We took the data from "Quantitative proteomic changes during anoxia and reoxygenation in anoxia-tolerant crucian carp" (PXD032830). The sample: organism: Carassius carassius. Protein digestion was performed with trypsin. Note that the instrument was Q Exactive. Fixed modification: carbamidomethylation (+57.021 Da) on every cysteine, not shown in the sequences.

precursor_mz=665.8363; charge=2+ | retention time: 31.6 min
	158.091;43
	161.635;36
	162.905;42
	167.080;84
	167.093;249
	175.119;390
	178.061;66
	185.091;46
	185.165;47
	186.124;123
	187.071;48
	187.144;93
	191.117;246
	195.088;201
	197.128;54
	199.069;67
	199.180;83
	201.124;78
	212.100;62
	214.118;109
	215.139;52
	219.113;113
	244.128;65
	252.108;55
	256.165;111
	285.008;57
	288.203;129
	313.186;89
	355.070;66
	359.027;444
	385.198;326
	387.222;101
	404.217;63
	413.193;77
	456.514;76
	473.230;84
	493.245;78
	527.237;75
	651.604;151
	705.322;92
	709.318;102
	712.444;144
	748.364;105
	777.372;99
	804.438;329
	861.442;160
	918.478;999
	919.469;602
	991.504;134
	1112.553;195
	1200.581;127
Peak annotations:
387.222: y4
804.438: y7
918.478: y8
1112.553: y10
219.113: b2
413.193: b4
527.237: b5
191.117: a2
385.198: a4
Top hit: FAGHNFRNPSAL, 90%
PTMs: none | Intensity explained: 33% | Bond coverage: 4 of 11